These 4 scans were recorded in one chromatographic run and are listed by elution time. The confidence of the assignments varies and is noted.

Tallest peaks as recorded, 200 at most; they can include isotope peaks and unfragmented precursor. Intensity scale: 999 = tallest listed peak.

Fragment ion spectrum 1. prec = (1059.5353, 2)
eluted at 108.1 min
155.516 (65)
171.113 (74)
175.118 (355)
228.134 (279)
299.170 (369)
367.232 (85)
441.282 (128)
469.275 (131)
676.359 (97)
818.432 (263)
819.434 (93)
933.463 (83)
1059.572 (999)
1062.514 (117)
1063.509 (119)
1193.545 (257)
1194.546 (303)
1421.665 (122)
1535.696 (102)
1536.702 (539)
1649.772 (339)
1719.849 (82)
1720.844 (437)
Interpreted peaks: b2 171.113, y1 175.118, b3 228.134, b4 299.170, a6 441.282, b6 469.275, y6 676.359, y8 818.432, y8 isotope 819.434, y9 933.463, y10 1062.514, y10 isotope 1063.509, y11 1193.545, y11 isotope 1194.546, y13 1421.665, y14 1536.702, y15 1649.772
Candidate: GLGAVAIDN[Deamidated]LMEDAATAEISR (prob. 55%) or GLGAVAIDNLMEDAATAEISR at M+1 (prob. 35%)

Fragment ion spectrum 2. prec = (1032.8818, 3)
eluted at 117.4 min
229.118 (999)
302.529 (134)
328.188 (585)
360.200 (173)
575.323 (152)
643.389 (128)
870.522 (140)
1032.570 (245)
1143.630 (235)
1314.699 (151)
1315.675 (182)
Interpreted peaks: int. DVI 328.188, y3 360.200, b6 575.323, y6 643.389, y8 870.522, y11 1143.630
Candidate: GAYVLAEAPN[Deamidated]GTPDVIIVATGSEVQLAVNAR (prob. 50%) or GAYVLAEAPNGTPDVIIVATGSEVQLAVNAR at M+1 (prob. 10%)

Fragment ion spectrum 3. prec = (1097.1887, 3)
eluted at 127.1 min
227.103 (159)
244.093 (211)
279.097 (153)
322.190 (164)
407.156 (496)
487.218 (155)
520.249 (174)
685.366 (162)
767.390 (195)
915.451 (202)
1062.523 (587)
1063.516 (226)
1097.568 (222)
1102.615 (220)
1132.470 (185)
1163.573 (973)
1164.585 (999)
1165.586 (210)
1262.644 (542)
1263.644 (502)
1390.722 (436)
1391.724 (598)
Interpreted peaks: int. PE 227.103, int. DQ 244.093, b2 279.097, y2 322.190, b3 407.156, y5 685.366, y7 915.451, y8 1062.523, y9 1163.573, y9 isotope 1164.585, y9 2nd isotope 1165.586, y10 1262.644, y10 isotope 1263.644
Candidate: YDQLFVPEFNAGAMENAGAVTFTETYVFR at M+2 (prob. 85%)

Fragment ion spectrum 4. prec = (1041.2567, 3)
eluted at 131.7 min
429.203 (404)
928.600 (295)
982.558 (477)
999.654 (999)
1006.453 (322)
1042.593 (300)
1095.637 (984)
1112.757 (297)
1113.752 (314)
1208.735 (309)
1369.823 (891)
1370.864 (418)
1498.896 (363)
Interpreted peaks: b9 982.558, y9 999.654, b10 1095.637, y10 1112.757, y10 isotope 1113.752, b11 1208.735, y13 1369.823, y14 1498.896
Candidate: VIQDGKELVIIAEDVEGEALATLVLNKLK at M+1 (prob. 90%)

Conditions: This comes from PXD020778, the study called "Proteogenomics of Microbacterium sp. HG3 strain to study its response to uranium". The origin of the sample is Microbacterium sp. Experimental condition: strain: HG3. The digest was prepared with trypsin. Recorded on Q Exactive HF.